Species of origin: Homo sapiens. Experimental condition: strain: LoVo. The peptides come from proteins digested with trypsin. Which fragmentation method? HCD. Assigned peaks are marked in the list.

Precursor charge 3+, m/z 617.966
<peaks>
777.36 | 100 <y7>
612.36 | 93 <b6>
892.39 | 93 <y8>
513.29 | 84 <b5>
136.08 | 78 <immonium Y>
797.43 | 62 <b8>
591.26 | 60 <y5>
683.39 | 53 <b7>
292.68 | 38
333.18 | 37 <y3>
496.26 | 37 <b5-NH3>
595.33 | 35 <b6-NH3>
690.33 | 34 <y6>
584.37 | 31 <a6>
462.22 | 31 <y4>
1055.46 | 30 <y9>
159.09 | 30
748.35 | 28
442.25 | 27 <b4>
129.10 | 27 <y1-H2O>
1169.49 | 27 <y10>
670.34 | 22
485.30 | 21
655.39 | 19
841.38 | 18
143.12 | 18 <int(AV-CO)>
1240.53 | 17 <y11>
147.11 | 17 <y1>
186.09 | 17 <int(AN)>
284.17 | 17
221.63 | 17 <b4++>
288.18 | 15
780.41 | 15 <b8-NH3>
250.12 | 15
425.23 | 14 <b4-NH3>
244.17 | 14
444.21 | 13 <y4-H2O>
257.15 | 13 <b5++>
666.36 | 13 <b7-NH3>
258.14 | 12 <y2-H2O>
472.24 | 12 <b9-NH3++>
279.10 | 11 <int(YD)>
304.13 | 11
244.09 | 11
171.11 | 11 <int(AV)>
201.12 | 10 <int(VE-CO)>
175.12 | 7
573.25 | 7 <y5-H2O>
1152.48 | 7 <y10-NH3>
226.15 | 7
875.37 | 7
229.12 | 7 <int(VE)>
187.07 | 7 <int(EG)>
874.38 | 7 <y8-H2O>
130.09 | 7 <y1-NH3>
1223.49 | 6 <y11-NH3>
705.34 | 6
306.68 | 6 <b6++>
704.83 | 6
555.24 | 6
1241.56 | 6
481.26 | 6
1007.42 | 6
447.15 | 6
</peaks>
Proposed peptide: [Carbamyl]-RGGKAVANYDSVEEGEK (confident, 99%)
Modified residues: carbamylation on the N-terminus; Theoretical neutral mass: 1850.8759 Da; Organism: Homo sapiens; Residues the ladder does not order: R1-K4, G15-E16